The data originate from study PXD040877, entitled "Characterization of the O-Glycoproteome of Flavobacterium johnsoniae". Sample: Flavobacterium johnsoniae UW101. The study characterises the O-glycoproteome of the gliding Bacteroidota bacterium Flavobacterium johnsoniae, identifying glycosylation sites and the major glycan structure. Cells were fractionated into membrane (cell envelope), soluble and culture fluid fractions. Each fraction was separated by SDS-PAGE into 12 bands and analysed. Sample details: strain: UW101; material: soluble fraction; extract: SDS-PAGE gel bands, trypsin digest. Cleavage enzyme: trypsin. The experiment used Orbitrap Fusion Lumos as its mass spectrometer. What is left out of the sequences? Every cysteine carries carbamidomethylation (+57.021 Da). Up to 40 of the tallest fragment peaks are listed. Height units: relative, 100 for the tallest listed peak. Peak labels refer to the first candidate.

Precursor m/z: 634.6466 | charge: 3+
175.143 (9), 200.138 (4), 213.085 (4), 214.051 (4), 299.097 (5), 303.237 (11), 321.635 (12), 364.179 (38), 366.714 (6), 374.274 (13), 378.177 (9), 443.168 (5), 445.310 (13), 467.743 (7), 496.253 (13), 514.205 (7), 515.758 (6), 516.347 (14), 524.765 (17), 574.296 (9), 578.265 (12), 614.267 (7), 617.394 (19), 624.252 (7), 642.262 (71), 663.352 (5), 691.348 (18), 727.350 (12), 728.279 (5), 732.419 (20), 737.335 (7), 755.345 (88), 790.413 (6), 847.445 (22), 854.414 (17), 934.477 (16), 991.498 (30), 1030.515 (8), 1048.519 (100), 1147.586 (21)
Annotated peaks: {"303.24": "y2", "374.27": "y3", "445.31": "y4", "516.35": "y5", "617.39": "y6", "732.42": "y7", "366.71": "y7^2", "847.45": "y8", "934.48": "y9", "467.74": "y9^2", "991.50": "y10", "496.25": "y10^2", "1048.52": "y11", "524.77": "y11^2", "1147.59": "y12", "574.30": "y12^2", "443.17": "b4", "514.21": "b5", "642.26": "b7", "321.64": "b7^2", "755.35": "b8", "378.18": "b8^2", "854.41": "b9", "1030.52": "y11-H2O", "515.76": "y11-H2O^2", "213.09": "b4-H2O^2", "578.27": "b7-CH4SO", "624.25": "b7-H2O", "691.35": "b8-CH4SO", "737.34": "b8-H2O", "790.41": "b9-CH4SO", "614.27": "a7", "727.35": "a8"}
Match: TM[Oxidation]GHAGAIVGGSDDTAAAK[Dimethyl]K, probability 60%; else TM[Oxidation]GHAGAIVGGSDDTAAAKK[Dimethyl], probability 25%; else TMGH[Oxidation]AGAIVGGSDDTAAAK[Dimethyl]K, probability 5%
Protein: Succinate--CoA ligase [ADP-forming] subunit alpha (sucD, A5FFV4) | Location: 245-264 | Species: Flavobacterium johnsoniae | Precursor neutral mass: 1900.918 Da